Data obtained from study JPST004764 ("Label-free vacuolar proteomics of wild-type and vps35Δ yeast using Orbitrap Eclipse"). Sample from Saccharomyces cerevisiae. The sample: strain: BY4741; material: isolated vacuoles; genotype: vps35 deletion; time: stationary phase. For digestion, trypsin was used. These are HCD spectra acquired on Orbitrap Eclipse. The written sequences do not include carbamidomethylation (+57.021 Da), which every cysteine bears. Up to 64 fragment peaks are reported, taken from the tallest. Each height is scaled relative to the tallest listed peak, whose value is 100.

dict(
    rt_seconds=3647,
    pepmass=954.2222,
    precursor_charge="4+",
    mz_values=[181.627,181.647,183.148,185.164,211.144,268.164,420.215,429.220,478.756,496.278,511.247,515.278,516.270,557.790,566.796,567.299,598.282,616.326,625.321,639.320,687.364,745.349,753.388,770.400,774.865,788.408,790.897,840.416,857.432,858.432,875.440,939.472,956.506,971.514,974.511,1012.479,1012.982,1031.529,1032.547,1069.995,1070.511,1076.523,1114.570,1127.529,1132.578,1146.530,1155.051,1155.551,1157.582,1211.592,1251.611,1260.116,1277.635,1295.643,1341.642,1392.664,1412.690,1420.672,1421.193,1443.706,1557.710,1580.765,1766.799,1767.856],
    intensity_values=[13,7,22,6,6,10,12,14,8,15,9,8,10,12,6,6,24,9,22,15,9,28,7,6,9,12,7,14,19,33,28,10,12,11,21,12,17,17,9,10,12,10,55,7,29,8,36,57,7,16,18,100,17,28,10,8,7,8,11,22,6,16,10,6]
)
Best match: KGESITATSVGTYPIGLDWAWHGTENALLFSNSYK
Match confidence: 0.99
Formula: C174H257N43O54
Cleavages seen: 20 of 34
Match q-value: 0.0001
From protein: V-type proton ATPase subunit a, vacuolar isoform (VPH1, P32563)
Stretches of unproven order: K1-I5, G16-L17, W19-W21, G23-A27, N32-K35
Peak assignments: {"y22 2+": 1260.116, "y20 2+ isotope": 1155.551, "b12-H2O": 1114.570, "y20 2+": 1155.051, "y7": 858.432, "b12": 1132.578, "b9": 875.440, "y6": 745.349, "b13": 1295.643, "y5": 598.282, "y13": 1443.706, "int PI-CO": 183.148, "b10": 974.511, "b9-H2O": 857.432, "y22-NH3 2+": 1251.611, "b13-H2O": 1277.635, "b11": 1031.529, "y17 2+ isotope": 1012.982, "y21 2+": 1211.592, "y14": 1580.765, "int PIGLD": 496.278, "b13-H2O 2+": 639.320, "y22 3+": 840.416, "b9-H2O 2+": 429.220, "b12-H2O 2+": 557.790, "b8": 788.408, "y17 2+": 1012.479, "b10-H2O": 956.506, "y8": 971.514, "y23 2+": 1341.642, "y18 2+": 1069.995, "int PIG": 268.164, "b11 2+": 516.270, "b7": 687.364, "y4": 511.247, "b6": 616.326, "y20-NH3 2+": 1146.530, "y25 2+": 1420.672, "b5": 515.278, "b10-H2O 2+": 478.756, "b15 2+": 753.388, "y14 2+": 790.897, "b12 2+ isotope": 567.299, "int PI": 211.144, "b12 2+": 566.796, "b8-H2O": 770.400}